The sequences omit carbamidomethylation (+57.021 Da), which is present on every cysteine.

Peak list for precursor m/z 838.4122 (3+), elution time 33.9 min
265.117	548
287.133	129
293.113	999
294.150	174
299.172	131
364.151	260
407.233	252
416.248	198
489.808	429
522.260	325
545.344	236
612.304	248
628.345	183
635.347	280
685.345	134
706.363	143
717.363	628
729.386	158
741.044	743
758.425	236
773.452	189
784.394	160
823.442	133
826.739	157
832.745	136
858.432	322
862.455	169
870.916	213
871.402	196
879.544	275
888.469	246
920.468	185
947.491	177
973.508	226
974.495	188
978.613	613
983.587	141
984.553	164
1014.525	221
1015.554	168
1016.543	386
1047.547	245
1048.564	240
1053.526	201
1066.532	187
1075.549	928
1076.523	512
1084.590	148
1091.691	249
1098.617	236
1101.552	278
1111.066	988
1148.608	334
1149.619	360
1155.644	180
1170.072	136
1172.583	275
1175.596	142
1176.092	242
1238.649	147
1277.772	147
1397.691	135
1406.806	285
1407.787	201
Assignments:
| m/z | ion |
|---|---|
| 545.344 | y_4 |
| 773.452 | y_6 +LD |
| 888.469 | y_7 +D |
| 1098.617 | y_9 +PI |
| 1155.644 | y_10 +G |
| 1075.549 | y_19(2+) |
| 717.363 | y_19(3+) |
| 1111.066 | y_20(2+) +A |
| 741.044 | y_20(3+) |
| 1175.596 | y_21(2+) +E |
| 293.113 | b_2 +YE |
| 364.151 | b_3 +A |
| 1170.072 | b_21(2+) |
| 984.553 | y_8-17 |
| 1066.532 | y_19-18(2+) |
| 265.117 | a_2 |
| 832.745 | prec-17(3+) |
| 299.172 | VQA internal |
| 1176.092 | y_21(2+) M+1 |
Best match: YEAPDVVQATFVGPIDLDEIKR, carrying a calcium ion in place of two protons (+37.947 Da) at an undetermined site
Conf.: 0.40

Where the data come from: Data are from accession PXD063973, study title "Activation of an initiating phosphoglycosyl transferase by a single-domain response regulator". Sample species: Myxococcus xanthus DK 1622. Experimental condition: strain: DK1622 background; material: cells. The protease here was trypsin. Instrument: Orbitrap Exploris 480, HCD.